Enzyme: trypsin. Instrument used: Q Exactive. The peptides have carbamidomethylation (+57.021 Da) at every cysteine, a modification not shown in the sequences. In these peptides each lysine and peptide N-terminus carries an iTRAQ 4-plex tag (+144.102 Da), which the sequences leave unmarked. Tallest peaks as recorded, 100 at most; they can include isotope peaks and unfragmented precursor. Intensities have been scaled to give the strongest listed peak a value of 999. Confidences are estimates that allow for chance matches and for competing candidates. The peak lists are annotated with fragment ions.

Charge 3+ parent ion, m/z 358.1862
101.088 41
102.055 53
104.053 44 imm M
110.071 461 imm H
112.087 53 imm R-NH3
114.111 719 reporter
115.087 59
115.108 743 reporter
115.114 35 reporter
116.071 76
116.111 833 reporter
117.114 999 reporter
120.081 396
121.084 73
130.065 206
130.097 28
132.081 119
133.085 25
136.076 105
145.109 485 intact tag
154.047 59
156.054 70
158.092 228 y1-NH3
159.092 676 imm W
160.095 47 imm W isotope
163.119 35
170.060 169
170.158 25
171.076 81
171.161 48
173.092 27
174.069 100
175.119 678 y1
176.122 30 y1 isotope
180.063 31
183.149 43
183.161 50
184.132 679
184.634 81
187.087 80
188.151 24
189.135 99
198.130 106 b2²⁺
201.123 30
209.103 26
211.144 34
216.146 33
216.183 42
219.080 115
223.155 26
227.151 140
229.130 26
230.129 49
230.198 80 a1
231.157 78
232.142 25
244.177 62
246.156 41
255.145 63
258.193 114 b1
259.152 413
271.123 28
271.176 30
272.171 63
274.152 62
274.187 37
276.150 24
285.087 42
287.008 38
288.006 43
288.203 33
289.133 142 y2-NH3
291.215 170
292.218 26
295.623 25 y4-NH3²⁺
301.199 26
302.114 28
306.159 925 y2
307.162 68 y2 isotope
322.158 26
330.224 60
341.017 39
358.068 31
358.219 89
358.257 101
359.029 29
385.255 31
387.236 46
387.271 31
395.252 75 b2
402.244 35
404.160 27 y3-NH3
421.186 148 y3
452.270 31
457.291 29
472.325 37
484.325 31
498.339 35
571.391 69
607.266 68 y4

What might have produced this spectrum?
IHAWDMR 98%

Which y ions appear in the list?
y1, y2, y3 and y4.